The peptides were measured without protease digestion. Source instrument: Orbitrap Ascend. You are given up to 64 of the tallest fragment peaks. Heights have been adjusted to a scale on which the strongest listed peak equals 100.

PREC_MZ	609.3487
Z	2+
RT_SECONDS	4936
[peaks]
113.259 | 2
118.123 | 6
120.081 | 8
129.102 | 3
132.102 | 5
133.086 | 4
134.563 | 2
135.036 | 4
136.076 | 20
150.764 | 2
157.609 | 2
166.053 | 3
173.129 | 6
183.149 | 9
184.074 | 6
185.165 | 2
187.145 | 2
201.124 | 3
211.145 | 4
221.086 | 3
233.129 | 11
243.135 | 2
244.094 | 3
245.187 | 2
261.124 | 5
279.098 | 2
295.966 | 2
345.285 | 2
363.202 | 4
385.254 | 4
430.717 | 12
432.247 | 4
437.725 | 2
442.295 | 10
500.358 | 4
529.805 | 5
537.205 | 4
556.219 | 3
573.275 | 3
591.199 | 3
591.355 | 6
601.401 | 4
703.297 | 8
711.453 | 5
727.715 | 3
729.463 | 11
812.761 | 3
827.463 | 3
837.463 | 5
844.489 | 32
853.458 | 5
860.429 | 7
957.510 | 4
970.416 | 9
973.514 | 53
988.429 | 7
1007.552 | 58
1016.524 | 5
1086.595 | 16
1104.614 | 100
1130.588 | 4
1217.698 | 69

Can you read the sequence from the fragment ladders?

A neutral mass of 1216.683 Da follows from the precursor at m/z 609.3487 with charge 2+.

Reading from the C-terminal end, the y series starts at water plus a proton (19.018):
y1 132.102: +113.084 = L/I
y2 245.187: +113.085 = L/I
y4 500.358: +255.171 = tentatively R + V, order unknown
y5 601.401: +101.043 = T
y6 729.463: +128.062 = Q
y7 844.489: +115.026 = D
y8 1007.552: +163.063 = Y
y9 1104.614: +97.062 = P
Gap between the last y ion and the whole peptide (MH+): 113.08 = L/I

b series, reading in from the N-terminus, initial value a proton (1.007):
b2 211.145: +210.138 = tentatively L/I + P, order unknown
b? 973.514: +762.369 = an open gap
b? 1086.595: +113.081 = L/I
Gap between the last b ion and the whole peptide (MH+, less water): 113.08 = L/I

Result: LPYDQT<gap 255.171>LL, incomplete where a mass is shown. L = Leu or Ile.

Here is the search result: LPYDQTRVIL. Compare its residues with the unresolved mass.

The gap of 255.171 is RV, calculated 255.170.
Whole peptide: calculated 1216.682 Da, measured 1216.683.

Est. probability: 99%
Explained peaks: 132.102 (y1+), 136.076 (imm(Y)), 183.149 (a2+), 211.145 (b2+), 233.129 (internal PY-CO), 244.094 (internal DQ), 245.187 (y2+), 261.124 (internal PY), 279.098 (internal YD), 437.725 (b7++), 500.358 (y4+), 601.401 (y5+), 711.453 (y6-H2O+), 729.463 (y6+), 827.463 (y7-NH3+), 844.489 (y7+), 973.514 (b8+), 1007.552 (y8+), 1086.595 (b9+), 1104.614 (y9+), 1217.698 (parent+)